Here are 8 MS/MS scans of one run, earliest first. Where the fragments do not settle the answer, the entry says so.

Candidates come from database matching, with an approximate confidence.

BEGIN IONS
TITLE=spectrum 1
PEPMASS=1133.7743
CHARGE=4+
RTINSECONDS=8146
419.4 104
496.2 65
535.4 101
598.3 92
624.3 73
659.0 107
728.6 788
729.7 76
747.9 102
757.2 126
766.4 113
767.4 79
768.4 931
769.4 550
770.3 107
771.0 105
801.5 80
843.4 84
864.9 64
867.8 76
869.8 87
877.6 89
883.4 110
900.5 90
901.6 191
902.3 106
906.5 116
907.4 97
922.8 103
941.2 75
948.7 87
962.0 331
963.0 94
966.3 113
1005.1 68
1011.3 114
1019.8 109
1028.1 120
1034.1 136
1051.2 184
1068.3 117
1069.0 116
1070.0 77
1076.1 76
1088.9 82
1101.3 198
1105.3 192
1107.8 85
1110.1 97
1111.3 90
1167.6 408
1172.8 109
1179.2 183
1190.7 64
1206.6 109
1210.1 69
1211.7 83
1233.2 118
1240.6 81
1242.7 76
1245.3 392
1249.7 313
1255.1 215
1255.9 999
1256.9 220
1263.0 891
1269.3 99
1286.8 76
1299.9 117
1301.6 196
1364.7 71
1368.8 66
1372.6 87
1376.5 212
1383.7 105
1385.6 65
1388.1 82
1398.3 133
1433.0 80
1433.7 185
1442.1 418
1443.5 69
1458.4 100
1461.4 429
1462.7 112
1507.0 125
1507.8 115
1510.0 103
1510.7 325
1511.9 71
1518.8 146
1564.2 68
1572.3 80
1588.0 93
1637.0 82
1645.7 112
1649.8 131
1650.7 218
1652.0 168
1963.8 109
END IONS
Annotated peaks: 419.4 y3; 728.6 y6; 729.7 y6 M+1; 768.4 b5; 769.4 b5 M+1; 883.4 y8-NH3; 900.5 y8; 1364.7 y23^2+; 1376.5 b23^2+; 1442.1 y25^2+; 1461.4 b25-H3PO4^2+; 1510.0 b26-H3PO4^2+ or b25^2+; 1649.8 b14
Top candidate: (tmt)-ESPPQPPADDGAEEPGSETSDAK(tmt)ST(ph)PTAEDVTAPLVDER selected as M+1
Certainty: 0.15
Other possibilities: (tmt)-ESPPQPPADDGAEEPGSETSDAK(tmt)S(ph)TPTAEDVTAPLVDER selected as M+1, probability 0.05; (tmt)-ESPPQPPADDGAEEPGSETSDAK(tmt)STPT(ph)AEDVTAPLVDER selected as M+1, probability 0.05; something else, probability 0.75
Measured neutral mass: 4531.068 Da (M+1 peak)

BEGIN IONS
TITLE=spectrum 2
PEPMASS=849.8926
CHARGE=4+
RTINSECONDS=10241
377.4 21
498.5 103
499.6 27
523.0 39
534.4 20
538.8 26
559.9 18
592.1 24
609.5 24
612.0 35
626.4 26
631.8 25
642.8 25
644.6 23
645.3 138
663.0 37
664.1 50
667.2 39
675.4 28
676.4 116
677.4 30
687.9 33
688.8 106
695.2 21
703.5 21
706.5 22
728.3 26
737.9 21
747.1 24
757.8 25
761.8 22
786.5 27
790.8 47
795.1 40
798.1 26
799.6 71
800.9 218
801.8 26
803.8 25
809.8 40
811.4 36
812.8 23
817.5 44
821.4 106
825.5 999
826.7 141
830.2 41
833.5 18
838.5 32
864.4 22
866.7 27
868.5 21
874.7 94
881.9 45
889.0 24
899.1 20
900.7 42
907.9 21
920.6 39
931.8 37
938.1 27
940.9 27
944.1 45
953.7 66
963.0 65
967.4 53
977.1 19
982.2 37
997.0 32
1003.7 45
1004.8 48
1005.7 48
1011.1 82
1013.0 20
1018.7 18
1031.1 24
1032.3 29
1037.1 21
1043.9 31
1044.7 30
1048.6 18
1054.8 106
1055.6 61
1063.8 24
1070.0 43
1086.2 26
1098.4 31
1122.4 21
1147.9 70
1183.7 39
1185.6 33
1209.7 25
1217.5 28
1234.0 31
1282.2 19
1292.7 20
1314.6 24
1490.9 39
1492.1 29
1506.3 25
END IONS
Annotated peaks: 498.5 y4; 499.6 y4 M+1; 626.4 y5; 645.3 b10^2+; 688.8 b11^2+; 825.5 precursor-H3PO4^4+; 1011.1 y19^2+; 1054.8 y20^2+; 1217.5 b9
Top candidate: (tmt)-WALSTEDANASDPSAEGTAS(ph)PESDAQPLIR selected as M+1
Certainty: 0.40
Other possibilities: (tmt)-WALSTEDANASDPSAEGTASPES(ph)DAQPLIR selected as M+1, probability 0.15; (tmt)-WALSTEDANASDPS(ph)AEGTASPESDAQPLIR selected as M+1, probability 0.05; something else, probability 0.40
Measured neutral mass: 3395.541 Da (M+1 peak)

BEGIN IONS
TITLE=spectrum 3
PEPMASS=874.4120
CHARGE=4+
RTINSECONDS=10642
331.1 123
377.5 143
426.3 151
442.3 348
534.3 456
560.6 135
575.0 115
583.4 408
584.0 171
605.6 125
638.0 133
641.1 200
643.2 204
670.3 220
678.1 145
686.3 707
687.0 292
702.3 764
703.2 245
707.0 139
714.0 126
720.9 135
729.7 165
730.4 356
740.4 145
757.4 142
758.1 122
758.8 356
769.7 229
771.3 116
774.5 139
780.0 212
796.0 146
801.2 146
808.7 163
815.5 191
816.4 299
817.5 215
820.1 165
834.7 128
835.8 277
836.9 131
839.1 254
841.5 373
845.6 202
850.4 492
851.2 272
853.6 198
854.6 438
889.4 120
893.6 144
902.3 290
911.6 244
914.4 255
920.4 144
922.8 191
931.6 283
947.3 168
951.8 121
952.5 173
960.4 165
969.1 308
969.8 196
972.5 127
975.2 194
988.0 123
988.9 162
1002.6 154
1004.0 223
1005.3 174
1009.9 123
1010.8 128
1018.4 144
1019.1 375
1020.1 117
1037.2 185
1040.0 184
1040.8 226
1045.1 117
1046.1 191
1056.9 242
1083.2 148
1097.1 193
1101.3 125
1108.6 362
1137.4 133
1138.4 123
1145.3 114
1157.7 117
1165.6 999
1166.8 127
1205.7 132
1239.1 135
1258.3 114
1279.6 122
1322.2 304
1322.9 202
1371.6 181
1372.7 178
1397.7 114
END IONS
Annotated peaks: 331.1 b1; 442.3 y4; 583.4 b8^2+; 643.2 b4; 686.3 y12^2+; 702.3 y6; 703.2 y6 M+1; 816.4 y7; 911.6 b14^2+; 920.4 b6-H2O or b15-H3PO4^2+; 969.1 b15^2+; 1002.6 y8; 1108.6 y20^2+; 1371.6 y12; 1372.7 y12 M+1
Top candidate: (tmt)-TPSQQS(ph)NILDNGQEDVSPSGQWNPYPLGR selected as M+1
Certainty: 0.75
Other possibilities: (tmt)-TPS(ph)QQSNILDNGQEDVSPSGQWNPYPLGR selected as M+1, probability 0.10; (tmt)-T(ph)PSQQSNILDNGQEDVSPSGQWNPYPLGR selected as M+1, probability 0.05
Source protein: Leucine-rich repeat-containing protein 7 (Lrrc7, Q80TE7) | Measured neutral mass: 3493.619 Da (M+1 peak)

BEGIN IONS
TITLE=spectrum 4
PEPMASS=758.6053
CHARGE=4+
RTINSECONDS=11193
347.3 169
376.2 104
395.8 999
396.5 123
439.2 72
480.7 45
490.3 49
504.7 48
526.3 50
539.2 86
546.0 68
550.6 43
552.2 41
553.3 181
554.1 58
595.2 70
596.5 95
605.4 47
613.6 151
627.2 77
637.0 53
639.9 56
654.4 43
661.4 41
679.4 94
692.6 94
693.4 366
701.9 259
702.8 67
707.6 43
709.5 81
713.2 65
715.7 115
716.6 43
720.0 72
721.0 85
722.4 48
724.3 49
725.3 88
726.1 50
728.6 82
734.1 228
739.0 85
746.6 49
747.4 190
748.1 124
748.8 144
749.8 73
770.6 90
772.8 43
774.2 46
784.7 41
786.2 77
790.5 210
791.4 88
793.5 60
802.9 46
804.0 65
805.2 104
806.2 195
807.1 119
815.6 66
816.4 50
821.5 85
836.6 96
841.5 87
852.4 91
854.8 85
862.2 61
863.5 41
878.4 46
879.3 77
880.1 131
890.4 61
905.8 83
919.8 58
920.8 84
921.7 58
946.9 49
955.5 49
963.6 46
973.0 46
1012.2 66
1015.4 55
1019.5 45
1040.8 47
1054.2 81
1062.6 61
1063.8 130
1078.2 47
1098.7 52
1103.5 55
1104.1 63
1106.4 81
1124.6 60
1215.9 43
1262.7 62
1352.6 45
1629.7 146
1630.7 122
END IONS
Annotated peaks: 376.2 y1; 395.8 b5^2+; 490.3 y2; 605.4 b3-NH3; 692.6 b5-H3PO4; 693.4 b4; 739.0 y15-H2O^2+; 748.1 y15^2+; 748.8 b15-H3PO4^2+; 790.5 b5; 791.4 b5 M+1; 805.2 y17^2+; 806.2 b17-H3PO4^2+; 854.8 b17^2+; 920.8 y20^2+; 1078.2 b22^2+
Top candidate: (tmt)-PNT(ph)APVTDSSSGGGGGGSNGTSTAGASNK(tmt)
Certainty: 0.75
Other possibilities: (tmt)-PNTAPVT(ph)DSSSGGGGGGSNGTSTAGASNK(tmt), probability 0.05; (tmt)-Y(ph)AYFNGC(cam)SSPTAPLSPMSPPGYK(tmt) selected as M+1, probability 0.05
Measured neutral mass: 3030.392 Da

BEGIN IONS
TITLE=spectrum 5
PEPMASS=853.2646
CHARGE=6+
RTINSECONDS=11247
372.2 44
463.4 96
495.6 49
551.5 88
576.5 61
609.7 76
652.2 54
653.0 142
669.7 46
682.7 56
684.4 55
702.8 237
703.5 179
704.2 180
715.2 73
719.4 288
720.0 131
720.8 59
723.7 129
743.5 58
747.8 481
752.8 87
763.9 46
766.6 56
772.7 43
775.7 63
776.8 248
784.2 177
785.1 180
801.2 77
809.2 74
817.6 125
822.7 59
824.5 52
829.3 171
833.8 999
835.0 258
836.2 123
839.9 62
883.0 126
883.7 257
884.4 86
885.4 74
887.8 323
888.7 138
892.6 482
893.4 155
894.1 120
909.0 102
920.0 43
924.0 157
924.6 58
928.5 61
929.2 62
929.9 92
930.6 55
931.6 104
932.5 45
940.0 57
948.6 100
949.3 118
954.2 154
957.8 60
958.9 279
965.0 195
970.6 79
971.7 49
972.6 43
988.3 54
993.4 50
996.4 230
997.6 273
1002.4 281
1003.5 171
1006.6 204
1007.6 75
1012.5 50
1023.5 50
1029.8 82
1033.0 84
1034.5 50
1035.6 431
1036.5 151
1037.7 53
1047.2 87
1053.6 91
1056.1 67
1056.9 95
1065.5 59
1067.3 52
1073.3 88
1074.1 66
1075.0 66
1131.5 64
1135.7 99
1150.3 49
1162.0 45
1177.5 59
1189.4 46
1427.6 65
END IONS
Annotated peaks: 372.2 b3-H3PO4^2+; 463.4 y2; 551.5 y7^2+; 576.5 y3; 743.5 b3-H3PO4; 824.5 b3-NH3; 892.6 y13^2+; 949.3 y14^2+; 970.6 y6-H2O; 971.7 y6-H2O M+1; 1002.4 b20^3+; 1034.5 b6-H3PO4; 1035.6 b5; 1036.5 b5 M+1; 1073.3 b22^3+
Top candidate: (tmt)-SK(tmt)S(ph)PPPPEEEAK(tmt)DEEEDQTLVNLDTYTSDLHFQISK(tmt) selected as M+1
Certainty: 0.55
Other possibilities: (tmt)-SK(tmt)SPPPPEEEAK(tmt)DEEEDQT(ph)LVNLDTYTSDLHFQISK(tmt) selected as M+1, probability 0.10; (tmt)-S(ph)K(tmt)SPPPPEEEAK(tmt)DEEEDQTLVNLDTYTSDLHFQISK(tmt) selected as M+1, probability 0.10; (tmt)-S(ph)K(tmt)SPPPPEEEAK(tmt)DEEEDQTLVN(deam)LDTYTSDLHFQISK(tmt), probability 0.05; something else, probability 0.20
Measured neutral mass: 5113.544 Da (M+1 peak)

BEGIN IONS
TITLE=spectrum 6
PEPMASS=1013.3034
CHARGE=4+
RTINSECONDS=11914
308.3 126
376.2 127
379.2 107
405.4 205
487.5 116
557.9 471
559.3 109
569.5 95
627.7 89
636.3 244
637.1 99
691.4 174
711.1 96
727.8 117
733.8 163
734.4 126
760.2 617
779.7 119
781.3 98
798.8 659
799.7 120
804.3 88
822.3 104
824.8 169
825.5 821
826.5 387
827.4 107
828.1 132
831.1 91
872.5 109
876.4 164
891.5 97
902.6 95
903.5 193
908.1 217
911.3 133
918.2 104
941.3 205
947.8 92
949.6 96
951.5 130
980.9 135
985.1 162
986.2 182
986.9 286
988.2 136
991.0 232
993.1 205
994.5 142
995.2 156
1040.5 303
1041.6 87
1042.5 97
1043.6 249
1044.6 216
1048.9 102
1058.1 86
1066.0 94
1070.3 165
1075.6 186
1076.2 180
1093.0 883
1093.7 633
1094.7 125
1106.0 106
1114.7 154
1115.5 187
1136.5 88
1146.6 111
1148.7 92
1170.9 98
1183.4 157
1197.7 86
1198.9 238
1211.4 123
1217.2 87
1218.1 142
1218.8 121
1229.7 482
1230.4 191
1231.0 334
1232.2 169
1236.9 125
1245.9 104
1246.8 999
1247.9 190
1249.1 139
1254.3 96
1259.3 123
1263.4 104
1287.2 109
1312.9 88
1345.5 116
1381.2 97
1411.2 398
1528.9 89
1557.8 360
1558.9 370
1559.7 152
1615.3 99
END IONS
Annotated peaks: 376.2 y1; 557.9 y9^2+; 691.4 y4; 760.2 y13^2+; 825.5 b6; 826.5 b6 M+1; 903.5 y7-NH3; 1093.0 y19^2+; 1114.7 y9; 1217.2 b22-H3PO4^2+; 1229.7 b10; 1246.8 y22^2+; 1411.2 y25^2+; 1557.8 b13; 1558.9 b13 M+1
Top candidate: (tmt)-VNPSVVPPPLPC(cam)APPLPPPPPT(ph)PPPLPPASALSDK(tmt) selected as M+1
Certainty: 0.80
Other possibilities: (tmt)-VN(deam)PSVVPPPLPC(cam)APPLPPPPPT(ph)PPPLPPASALSDK(tmt), probability 0.10
Source protein: WAS/WASL-interacting protein family member 3 (Wipf3, P0C7L0) | Measured neutral mass: 4049.184 Da (M+1 peak)

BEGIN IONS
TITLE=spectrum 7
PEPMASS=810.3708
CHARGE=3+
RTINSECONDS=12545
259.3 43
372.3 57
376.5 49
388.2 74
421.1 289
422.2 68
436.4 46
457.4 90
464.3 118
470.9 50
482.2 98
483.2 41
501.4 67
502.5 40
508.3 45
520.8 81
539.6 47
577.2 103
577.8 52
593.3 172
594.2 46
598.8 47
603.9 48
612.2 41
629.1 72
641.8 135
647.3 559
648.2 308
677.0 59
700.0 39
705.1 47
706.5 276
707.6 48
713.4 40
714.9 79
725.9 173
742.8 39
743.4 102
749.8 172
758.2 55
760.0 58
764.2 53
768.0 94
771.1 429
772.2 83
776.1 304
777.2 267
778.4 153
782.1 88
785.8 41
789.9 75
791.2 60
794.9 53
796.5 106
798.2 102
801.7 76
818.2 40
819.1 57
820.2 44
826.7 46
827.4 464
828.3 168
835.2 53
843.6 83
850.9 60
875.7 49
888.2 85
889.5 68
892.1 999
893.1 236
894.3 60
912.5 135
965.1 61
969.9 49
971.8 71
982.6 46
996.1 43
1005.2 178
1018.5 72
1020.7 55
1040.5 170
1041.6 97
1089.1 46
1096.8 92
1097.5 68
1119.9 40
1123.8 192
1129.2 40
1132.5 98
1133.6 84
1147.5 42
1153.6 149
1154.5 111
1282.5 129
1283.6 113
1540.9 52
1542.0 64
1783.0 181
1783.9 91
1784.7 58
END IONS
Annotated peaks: 388.2 b2; 421.1 y4; 422.2 y4 M+1; 457.4 b3-H3PO4; 520.8 b8^2+; 593.3 b10-H3PO4^2+; 641.8 b10^2+; 647.3 y6; 648.2 y6 M+1; 706.5 b11^2+; 771.1 b12^2+; 776.1 y7; 827.4 b13^2+; 889.5 y8; 892.1 b14^2+; 912.5 b6; 996.1 b16-H2O^2+; 1005.2 b16^2+; 1018.5 y9; 1040.5 b8; 1041.6 b8 M+1; 1123.8 b19-H2O^2+; 1132.5 b19^2+; 1147.5 y10; 1153.6 b9; 1154.5 b9 M+1; 1282.5 b10; 1283.6 b10 M+1; 1540.9 b12; 1783.0 b14; 1783.9 b14 M+1
Top candidate: (tmt)-ASS(ph)PPYGALEEELEPEPSAF
Certainty: 0.50
Other possibilities: (tmt)-ASSPPY(ph)GALEEELEPEPSAF, probability 0.45
Source protein: Spermatogenesis-associated protein 2-like protein (Spata2l, Q8BNN1) | Measured neutral mass: 2428.091 Da

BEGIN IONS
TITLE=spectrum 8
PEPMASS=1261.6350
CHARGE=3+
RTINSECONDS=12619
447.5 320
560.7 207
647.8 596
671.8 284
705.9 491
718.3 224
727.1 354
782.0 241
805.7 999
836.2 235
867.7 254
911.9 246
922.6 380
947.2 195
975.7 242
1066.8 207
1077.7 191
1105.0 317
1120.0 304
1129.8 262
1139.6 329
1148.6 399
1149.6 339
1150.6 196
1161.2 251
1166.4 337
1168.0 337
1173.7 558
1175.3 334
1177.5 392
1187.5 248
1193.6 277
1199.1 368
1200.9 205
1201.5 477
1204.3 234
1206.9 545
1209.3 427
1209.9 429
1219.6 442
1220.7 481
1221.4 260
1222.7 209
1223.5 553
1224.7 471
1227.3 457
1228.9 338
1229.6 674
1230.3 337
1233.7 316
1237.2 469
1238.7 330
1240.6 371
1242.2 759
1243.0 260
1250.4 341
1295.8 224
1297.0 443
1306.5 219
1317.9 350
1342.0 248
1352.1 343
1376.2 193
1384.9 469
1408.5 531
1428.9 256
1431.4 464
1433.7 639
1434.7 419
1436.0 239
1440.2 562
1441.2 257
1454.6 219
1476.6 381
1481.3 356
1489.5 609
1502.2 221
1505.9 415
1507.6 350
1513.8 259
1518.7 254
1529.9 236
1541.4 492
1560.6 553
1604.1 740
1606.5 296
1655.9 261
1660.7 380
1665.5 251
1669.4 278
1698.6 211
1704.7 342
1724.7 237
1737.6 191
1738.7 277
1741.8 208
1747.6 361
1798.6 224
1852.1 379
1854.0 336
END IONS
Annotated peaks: 447.5 y2; 718.3 y5; 805.7 y6; 867.7 b6; 1139.6 b19^2+; 1148.6 y9; 1149.6 y9 M+1; 1175.3 b20^2+; 1219.6 y10; 1228.9 precursor-H3PO4^3+; 1295.8 b11-NH3; 1317.9 b23^2+; 1433.7 y12; 1434.7 y12 M+1; 1489.5 b26^2+
Top candidate: (tmt)-HLSNVSSTGSIDMVDS(ph)PQLATLADEVSASLAK(tmt) selected as M+1
Certainty: 0.30
Other possibilities: (tmt)-HLSN(deam)VSS(ph)TGSIDMVDSPQLATLADEVSASLAK(tmt), probability 0.25; (tmt)-HLSNVSS(ph)TGSIDMVDSPQ(deam)LATLADEVSASLAK(tmt), probability 0.05; something else, probability 0.40
Measured neutral mass: 3781.883 Da (M+1 peak)

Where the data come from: Biological source: Mus musculus. The study asks how striatal RasGRP1 contributes to L-DOPA-induced dyskinesia in a 6-hydroxydopamine lesioned mouse model of Parkinson disease. Striatum from wild type and RasGRP1 knockout mice treated with L-DOPA was analysed by TMT-labelled phosphoproteomics, with both genotypes multiplexed in each plex. Recorded for this sample: material: striatum; treatment: L-DOPA; extract: phosphopeptide enrichment (Fe-NTA). enzyme=trypsin. Peptides were fragmented with CID and the spectra were recorded on Orbitrap Fusion. Fragment tolerance: 0.5 m/z.